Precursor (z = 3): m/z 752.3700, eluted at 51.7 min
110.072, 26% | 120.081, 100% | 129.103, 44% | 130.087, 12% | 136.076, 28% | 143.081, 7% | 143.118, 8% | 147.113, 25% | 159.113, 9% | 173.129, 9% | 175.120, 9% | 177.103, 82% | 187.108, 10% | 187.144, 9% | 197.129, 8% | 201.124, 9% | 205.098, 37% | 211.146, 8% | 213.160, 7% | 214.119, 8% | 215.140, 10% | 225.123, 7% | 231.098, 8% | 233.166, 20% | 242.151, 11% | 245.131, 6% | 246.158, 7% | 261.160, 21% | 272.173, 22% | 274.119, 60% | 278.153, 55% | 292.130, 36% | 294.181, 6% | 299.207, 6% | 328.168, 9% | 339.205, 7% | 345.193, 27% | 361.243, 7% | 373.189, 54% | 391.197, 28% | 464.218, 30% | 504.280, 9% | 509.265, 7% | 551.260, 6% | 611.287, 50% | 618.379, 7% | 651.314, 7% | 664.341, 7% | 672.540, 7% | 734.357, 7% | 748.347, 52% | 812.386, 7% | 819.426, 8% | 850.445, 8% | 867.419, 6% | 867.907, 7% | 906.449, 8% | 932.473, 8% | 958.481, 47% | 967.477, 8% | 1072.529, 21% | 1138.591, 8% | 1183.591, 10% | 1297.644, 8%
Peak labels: 147.113 y1 | 278.153 y2 | 464.218 y4 | 611.287 y5 | 748.347 y6 | 958.481 y8 | 1072.529 y9 | 812.386 y14(2+) | 205.098 b2 | 292.130 b3 | 391.197 b4 | 504.280 b5 | 1183.591 b11 | 129.103 y1-18 | 130.087 y1-17 | 867.419 y15-18(2+) | 867.907 y15-17(2+) | 274.119 b3-18 | 373.189 b4-18 | 177.103 a2 | 159.113 internal SV-28 | 187.108 internal SV | 211.146 internal PL | 213.160 internal VI | 242.151 internal IQ | 110.072 Imm-H | 120.081 Imm-F
Candidate sequences:
1. GFSVIQAHDVQ[Deamidated]NPLHFGEMK, highly likely, 85%
2. GFSVIQ[Deamidated]AHDVQNPLHFGEMK, less likely, 10%
Modified residues: deamidation on Q11 | Precursor error: +1.8 ppm | Share of listed intensity explained: 70% | Bonds covered: 12 of 19 | Taxon: Homo sapiens | Observed mass: 2254.088 Da | Order not fixed by the main ion series: G1-F2, A7-Q11, P13-L14, G17-E18

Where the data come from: Taxon: Homo sapiens. The fragmentation method was HCD.